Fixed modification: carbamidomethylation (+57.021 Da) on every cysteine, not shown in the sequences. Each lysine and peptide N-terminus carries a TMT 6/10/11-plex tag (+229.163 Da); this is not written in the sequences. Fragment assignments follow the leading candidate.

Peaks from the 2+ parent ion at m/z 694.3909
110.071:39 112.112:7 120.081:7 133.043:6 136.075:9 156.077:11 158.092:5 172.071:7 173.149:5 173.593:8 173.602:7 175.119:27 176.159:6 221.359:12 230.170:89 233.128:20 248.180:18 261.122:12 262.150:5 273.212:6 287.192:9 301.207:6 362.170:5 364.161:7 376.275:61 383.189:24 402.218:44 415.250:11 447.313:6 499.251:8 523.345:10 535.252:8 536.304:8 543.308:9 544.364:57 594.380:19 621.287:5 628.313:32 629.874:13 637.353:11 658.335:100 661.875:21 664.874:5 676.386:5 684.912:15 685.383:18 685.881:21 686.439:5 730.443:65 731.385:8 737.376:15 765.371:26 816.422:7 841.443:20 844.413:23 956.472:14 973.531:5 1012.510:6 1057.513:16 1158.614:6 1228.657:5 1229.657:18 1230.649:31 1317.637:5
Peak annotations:
- 376.275: y1
- 447.313: y2
- 544.364: y3
- 730.443: y4
- 973.531: y6
- 287.192: b1
- 415.250: b2
- 543.308: b3
- 658.335: b4
- 844.413: b5
- 1012.510: b7
- 816.422: a5
- 685.383: precursor-H2O^2
- 685.881: precursor-NH3^2
- 230.170: cleaved tag
Proposed sequence: GQQDWPAK (prob. 0.99)
Modified residues: only the fixed ones | Monoisotopic mass: 1386.7661 Da | Share of listed intensity explained: 43% | Bond coverage: 7 of 7 | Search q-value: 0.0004 | Species: Oceanidesulfovibrio marinus | Measured neutral mass: 1386.767 Da | Order taken from the database: none

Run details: The sample analysed here came from Oceanidesulfovibrio marinus. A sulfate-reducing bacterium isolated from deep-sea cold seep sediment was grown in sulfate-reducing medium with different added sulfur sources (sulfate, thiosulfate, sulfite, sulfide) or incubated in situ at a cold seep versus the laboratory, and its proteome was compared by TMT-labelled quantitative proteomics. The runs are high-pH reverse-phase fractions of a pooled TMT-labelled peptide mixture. The sample: run type: fraction series; strain: CS1; material: cells. Protease used: trypsin. Instrument: Q Exactive Plus; fragmentation: HCD.